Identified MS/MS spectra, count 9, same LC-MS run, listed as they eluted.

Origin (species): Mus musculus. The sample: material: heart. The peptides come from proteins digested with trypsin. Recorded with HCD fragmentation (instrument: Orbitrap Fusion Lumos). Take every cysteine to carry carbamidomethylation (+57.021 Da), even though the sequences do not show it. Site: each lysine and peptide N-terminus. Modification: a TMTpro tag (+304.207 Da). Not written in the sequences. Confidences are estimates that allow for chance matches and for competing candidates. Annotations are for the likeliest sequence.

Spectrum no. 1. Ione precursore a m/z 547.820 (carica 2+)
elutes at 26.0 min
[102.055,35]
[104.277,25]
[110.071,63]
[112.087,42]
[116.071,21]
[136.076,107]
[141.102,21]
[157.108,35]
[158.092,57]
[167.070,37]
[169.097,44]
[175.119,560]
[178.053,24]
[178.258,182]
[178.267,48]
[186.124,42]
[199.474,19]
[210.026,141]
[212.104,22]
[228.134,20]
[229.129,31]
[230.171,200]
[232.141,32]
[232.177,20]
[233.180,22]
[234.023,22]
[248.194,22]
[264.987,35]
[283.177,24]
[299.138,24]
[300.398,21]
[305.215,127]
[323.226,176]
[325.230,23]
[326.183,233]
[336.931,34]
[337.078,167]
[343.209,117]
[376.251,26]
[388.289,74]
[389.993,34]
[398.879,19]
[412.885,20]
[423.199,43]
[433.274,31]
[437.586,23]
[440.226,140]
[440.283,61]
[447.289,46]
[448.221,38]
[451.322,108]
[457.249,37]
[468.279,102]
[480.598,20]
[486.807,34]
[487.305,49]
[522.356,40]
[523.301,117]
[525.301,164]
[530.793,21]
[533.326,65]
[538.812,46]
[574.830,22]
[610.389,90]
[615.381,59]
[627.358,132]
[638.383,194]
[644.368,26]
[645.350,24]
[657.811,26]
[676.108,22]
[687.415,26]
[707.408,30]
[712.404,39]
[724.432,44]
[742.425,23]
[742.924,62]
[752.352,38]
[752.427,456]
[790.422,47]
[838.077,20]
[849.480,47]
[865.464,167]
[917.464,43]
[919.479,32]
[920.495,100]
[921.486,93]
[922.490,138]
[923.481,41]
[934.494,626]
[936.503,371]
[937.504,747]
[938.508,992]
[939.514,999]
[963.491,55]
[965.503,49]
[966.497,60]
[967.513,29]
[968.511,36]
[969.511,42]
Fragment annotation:
y1 175.119
y3 343.209
y4 457.249
y4^2 229.129
y6 627.358
b1 468.279
b2 525.301
b3 638.383
b4 752.427
b5 849.480
y1-18 157.108
y1-17 158.092
y3-17 326.183
y4-17 440.226
a1 440.283
a3 610.389
a4 724.432
parent-18^2 538.812
immonium R-17 112.087
immonium Y 136.076
tag ion 305.215
Top candidate: YGINPAR
Confidence in the match: confident, 98%
Modified residues: only the fixed ones

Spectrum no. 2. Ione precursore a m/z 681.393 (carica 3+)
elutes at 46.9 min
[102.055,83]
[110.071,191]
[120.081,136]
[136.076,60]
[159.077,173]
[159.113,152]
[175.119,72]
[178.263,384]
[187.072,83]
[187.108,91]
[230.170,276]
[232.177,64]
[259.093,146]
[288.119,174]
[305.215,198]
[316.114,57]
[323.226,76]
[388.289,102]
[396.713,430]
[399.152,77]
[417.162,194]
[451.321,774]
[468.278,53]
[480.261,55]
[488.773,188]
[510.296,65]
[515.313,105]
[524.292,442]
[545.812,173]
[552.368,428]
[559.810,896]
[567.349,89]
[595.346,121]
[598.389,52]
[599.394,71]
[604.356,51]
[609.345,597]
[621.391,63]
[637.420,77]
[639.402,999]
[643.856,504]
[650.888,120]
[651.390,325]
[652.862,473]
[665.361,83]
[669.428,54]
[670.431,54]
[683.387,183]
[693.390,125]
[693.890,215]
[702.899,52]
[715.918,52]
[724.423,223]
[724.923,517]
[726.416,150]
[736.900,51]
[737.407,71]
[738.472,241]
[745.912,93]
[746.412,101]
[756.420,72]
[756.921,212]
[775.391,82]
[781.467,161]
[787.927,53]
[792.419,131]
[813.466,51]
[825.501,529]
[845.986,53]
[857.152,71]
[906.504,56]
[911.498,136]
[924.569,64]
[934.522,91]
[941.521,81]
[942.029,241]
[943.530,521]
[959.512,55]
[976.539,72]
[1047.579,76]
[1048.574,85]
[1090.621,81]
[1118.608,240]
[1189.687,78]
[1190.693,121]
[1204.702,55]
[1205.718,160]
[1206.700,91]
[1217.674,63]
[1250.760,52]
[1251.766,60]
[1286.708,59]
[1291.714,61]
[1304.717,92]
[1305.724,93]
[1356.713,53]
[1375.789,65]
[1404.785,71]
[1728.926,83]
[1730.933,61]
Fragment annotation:
y1 451.321
y2 552.368
y3 639.402
y4 738.472
y5 825.501
y6 924.569
y10 1250.760
b4 792.419
b4^2 396.713
b6 976.539
b6^2 488.773
b7 1047.579
b7^2 524.292
b8 1118.608
b8^2 559.810
b9 1217.674
b9^2 609.345
b10 1304.717
b10^2 652.862
b12^2 745.912
y3-18 621.391
b4-17 775.391
b6-17 959.512
b6-17^2 480.261
b10-18 1286.708
b10-18^2 643.856
b11-18^2 693.390
b12-18^2 736.900
b13-17^2 787.927
a8 1090.621
a9 1189.687
int(VS-28) 159.113
int(VS) 187.108
immonium E 102.055
tag ion 305.215
b12-18^2 isotope 737.407
b12^2 isotope 746.412
b7 isotope 1048.574
y10 isotope 1251.766
b10 isotope 1305.724
Top candidate: SREDLAAAVSVSTK
Confidence in the match: fairly confident, 90%
Modified residues: only the fixed ones

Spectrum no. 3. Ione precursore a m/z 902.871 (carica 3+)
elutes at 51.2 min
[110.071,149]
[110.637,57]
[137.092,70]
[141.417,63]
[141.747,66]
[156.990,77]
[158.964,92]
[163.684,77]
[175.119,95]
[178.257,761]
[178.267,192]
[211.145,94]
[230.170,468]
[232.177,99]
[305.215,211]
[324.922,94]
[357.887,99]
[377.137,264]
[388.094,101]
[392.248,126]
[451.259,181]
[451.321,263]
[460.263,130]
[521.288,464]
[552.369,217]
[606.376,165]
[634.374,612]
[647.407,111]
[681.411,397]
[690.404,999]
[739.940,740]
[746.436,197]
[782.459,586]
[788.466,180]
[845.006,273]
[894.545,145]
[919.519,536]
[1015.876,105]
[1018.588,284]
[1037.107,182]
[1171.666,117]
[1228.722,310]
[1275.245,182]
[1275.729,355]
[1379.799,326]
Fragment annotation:
y1 451.321
y2 552.369
y3 681.411
y4 782.459
y5 919.519
y5^2 460.263
y6 1018.588
y8 1228.722
y13^2 1037.107
b1 392.248
b2 521.288
b3 634.374
b7 1379.799
b7^2 690.404
b8^2 739.940
b9^2 788.466
b10^2 845.006
b11^2 894.545
y5-18^2 451.259
a3 606.376
int(IP) 211.145
int(KDV) 647.407
int(PTKD) 746.436
immonium H 110.071
tag ion 305.215
Top candidate: SEIPTKDVPIVHTETK
Confidence in the match: confident, 99%
Modified residues: only the fixed ones

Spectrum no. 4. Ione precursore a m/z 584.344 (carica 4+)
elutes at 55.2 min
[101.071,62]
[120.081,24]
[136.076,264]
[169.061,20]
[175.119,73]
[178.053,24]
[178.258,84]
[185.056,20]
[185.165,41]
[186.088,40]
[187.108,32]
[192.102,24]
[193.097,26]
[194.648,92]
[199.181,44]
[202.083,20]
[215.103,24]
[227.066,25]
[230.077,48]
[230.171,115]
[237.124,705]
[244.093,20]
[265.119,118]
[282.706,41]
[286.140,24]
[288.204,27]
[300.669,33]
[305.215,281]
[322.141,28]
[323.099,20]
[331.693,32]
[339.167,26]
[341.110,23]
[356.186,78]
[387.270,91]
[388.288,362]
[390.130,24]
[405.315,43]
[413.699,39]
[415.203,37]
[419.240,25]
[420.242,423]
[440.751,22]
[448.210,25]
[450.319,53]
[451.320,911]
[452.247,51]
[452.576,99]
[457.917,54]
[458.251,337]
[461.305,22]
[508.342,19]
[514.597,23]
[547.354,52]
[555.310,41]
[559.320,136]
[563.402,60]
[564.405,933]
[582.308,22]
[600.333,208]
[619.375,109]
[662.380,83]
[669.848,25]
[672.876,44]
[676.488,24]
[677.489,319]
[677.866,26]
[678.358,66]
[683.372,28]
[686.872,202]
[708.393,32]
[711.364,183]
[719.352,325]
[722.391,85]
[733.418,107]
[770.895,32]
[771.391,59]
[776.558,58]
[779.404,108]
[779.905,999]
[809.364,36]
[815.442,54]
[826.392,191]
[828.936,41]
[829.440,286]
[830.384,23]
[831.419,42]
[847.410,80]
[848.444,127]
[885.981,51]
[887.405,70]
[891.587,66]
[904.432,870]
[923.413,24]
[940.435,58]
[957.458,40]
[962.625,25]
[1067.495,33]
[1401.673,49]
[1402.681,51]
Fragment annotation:
y1 451.320
y2 564.405
y2^2 282.706
y3 677.489
y4 776.558
y5 891.587
y6 962.625
b1 420.242
b3 711.364
b4 826.392
b5 940.435
b6^2 686.872
b7^2 722.391
b8^2 779.905
b9^2 829.440
b10^2 885.981
b4-17 809.364
b5-17 923.413
b6-18^2 677.866
b6-17^2 678.358
b8-18^2 770.895
b8-17^2 771.391
a2 555.310
a3 683.372
int(DV-28) 187.108
int(DN-28) 202.083
int(DV) 215.103
int(DN) 230.077
int(QD) 244.093
int(ADV) 286.140
int(NK) 547.354
int(KAD) 619.375
int(DNK) 662.380
int(DNKA) 733.418
immonium Q 101.071
immonium Y 136.076
tag ion 305.215
Top candidate: DYQDNKADVILK
Confidence in the match: confident, 99%
Modified residues: only the fixed ones

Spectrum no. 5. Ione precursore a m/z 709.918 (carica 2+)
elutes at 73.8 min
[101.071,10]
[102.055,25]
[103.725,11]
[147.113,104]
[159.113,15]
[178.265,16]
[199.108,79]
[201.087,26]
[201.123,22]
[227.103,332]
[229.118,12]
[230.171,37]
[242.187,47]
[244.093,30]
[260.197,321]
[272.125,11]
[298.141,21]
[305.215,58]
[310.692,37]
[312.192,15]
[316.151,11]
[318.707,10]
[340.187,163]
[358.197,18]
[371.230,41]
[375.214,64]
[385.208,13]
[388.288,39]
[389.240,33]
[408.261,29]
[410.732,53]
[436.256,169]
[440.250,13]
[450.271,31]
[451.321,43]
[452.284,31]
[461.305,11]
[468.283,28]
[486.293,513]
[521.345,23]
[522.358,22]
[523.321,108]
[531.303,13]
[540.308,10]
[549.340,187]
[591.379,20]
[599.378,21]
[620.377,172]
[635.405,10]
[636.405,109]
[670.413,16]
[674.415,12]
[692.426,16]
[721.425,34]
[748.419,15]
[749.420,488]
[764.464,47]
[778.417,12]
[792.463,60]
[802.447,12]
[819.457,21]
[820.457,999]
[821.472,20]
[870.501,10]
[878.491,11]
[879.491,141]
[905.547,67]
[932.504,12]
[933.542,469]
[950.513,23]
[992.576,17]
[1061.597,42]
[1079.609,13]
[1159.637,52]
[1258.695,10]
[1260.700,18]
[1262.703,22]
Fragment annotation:
y1 451.321
y5 870.501
b1 436.256
b2 549.340
b3 620.377
b6-18 950.513
a1 408.261
a2 521.345
immonium Q 101.071
tag ion 305.215
Top candidate: MIAGQYK
Confidence in the match: fairly confident, 90%
Modified residues: only the fixed ones

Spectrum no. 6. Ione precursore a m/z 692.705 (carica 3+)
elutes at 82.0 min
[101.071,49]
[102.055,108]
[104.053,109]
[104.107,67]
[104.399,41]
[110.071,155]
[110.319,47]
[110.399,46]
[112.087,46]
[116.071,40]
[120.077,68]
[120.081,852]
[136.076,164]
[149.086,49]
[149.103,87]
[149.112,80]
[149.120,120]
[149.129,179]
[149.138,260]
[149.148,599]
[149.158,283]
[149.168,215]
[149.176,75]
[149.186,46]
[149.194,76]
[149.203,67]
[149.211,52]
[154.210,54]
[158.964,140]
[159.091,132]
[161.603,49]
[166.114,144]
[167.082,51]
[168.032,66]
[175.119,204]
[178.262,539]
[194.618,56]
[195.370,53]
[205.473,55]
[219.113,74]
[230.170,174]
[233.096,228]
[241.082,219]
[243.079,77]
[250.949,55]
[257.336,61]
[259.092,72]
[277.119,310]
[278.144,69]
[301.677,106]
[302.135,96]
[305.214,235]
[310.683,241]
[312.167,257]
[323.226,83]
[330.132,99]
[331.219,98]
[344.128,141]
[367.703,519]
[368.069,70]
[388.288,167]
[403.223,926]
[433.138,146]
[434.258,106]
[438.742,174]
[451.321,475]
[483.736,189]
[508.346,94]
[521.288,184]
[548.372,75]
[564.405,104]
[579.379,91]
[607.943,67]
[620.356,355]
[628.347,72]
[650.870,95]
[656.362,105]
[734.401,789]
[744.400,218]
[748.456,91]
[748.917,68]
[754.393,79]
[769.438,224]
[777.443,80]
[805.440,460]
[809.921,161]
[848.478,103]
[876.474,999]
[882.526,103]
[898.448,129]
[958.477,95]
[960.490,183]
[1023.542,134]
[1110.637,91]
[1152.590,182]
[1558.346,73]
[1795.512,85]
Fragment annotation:
y1 175.119
y2 331.219
y2^2 166.114
y4^2 312.167
y7^2 483.736
y12^2 754.393
b3 656.362
b4 769.438
b5 882.526
b7 1110.637
immonium E 102.055
immonium R-17 112.087
immonium Y 136.076
tag ion 305.214
Top candidate: TYSLLLDVEDYERR
Confidence in the match: fairly confident, 90%
Modified residues: only the fixed ones

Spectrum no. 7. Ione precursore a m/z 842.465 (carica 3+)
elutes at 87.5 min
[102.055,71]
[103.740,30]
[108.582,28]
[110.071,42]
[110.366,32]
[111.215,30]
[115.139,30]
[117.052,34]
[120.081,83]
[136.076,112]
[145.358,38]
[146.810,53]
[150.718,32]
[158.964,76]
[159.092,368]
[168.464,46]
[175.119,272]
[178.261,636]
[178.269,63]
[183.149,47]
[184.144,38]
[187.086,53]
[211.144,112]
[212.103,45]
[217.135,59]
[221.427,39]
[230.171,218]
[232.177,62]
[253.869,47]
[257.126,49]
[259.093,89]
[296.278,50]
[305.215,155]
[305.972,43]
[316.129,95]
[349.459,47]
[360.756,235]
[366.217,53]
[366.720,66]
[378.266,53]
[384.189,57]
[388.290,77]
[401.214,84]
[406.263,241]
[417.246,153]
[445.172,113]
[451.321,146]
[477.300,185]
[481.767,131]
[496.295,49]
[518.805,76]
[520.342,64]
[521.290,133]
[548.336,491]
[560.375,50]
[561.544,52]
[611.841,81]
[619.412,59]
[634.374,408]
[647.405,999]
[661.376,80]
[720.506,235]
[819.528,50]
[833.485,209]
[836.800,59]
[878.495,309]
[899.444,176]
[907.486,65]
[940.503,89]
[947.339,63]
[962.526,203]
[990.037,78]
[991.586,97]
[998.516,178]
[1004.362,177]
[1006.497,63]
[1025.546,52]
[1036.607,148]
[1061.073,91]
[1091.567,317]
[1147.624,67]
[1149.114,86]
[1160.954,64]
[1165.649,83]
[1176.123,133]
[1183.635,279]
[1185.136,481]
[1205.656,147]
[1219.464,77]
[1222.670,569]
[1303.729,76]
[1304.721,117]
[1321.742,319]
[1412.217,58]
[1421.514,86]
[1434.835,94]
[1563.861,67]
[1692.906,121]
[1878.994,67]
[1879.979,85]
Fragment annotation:
y1 175.119
y3 720.506
y3^2 360.756
y6 1036.607
y6^2 518.805
y7 1165.649
y8 1222.670
y8^2 611.841
y9 1321.742
y9^2 661.376
y10 1434.835
y11 1563.861
y12 1692.906
y13 1878.994
b1 406.263
b2 477.300
b3 548.336
b4 647.405
b5 833.485
b6 962.526
b7 1091.567
b9 1303.729
y8-17 1205.656
y9-17 1304.721
a1 378.266
a3 520.342
a4 619.412
parent-17^3 836.800
int(EE) 259.093
int(WE) 316.129
int(WEE) 445.172
immonium E 102.055
immonium W 159.092
tag ion 305.215
Top candidate: TAAVWEEIVGESNDKLR
Confidence in the match: confident, 99%
Modified residues: only the fixed ones

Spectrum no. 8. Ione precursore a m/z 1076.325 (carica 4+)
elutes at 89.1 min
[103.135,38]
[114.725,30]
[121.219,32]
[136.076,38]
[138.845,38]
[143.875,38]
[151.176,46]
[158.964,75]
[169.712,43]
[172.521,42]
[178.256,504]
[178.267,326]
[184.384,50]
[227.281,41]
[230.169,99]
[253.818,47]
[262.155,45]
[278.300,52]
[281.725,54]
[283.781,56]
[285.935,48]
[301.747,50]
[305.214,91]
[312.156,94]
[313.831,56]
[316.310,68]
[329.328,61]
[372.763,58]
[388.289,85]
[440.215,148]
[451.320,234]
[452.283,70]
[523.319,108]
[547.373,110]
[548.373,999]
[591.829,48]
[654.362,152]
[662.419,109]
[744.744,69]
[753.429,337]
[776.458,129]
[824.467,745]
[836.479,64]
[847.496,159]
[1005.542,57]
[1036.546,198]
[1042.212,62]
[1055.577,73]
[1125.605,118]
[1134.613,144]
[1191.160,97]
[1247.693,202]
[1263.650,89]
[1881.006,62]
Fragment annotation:
y1 451.320
y2 548.373
y3 662.419
y4 776.458
y5 847.496
b1 452.283
b2 523.319
b3 654.362
b4 753.429
b5 824.467
b7 1036.546
b14^2 1055.577
b16^2 1134.613
b17^2 1191.160
b18^2 1247.693
b16-18^2 1125.605
int(PDV) 312.156
int(PDVQ) 440.215
tag ion 305.214
Top candidate: FAMVAPDVQIEDGKGTILISSEEGETEANNPK
Confidence in the match: confident, 99%
Modified residues: only the fixed ones

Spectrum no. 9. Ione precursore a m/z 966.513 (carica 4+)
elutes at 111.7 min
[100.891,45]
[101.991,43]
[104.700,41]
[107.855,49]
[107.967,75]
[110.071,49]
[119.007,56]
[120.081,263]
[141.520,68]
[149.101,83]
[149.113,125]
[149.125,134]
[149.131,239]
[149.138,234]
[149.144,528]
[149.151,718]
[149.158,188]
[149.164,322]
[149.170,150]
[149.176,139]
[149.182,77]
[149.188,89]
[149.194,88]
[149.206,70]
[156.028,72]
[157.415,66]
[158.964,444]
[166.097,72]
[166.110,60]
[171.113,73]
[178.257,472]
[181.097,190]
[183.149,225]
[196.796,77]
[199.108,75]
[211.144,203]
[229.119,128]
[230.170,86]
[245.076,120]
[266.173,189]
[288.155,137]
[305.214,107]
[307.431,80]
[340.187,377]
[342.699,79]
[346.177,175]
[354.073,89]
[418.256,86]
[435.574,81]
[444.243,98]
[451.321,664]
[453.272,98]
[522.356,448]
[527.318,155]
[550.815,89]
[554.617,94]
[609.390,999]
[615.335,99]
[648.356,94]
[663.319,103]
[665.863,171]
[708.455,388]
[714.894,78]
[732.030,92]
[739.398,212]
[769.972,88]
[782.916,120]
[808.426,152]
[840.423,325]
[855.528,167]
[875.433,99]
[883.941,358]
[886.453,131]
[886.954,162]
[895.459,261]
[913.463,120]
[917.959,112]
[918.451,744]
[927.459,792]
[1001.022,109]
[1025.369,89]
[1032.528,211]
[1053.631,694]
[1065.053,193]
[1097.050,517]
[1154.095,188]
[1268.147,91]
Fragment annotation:
y1 451.321
y2 522.356
y3 609.390
y4 708.455
y5 855.528
y7 1053.631
y7^2 527.318
b4^2 550.815
b5^2 615.335
b6^2 665.863
b7^2 739.398
b8^2 782.916
b9^2 840.423
b10^2 883.941
b11^2 927.459
b13^2 1032.528
b14^2 1097.050
b10-17^2 875.433
b11-18^2 918.451
int(PT-28) 171.113
int(PT-18) 181.097
int(PI-28) 183.149
int(PT) 199.108
int(PI) 211.144
int(ID) 229.119
int(DE) 245.076
int(PIE) 340.187
int(FPT) 346.177
int(PIEI) 453.272
immonium F 120.081
tag ion 305.214
Top candidate: M(ox)KESETFSDSSPIEIIDEFPTFVSAK
Confidence in the match: confident, 99%
Modified residues: oxidation on M1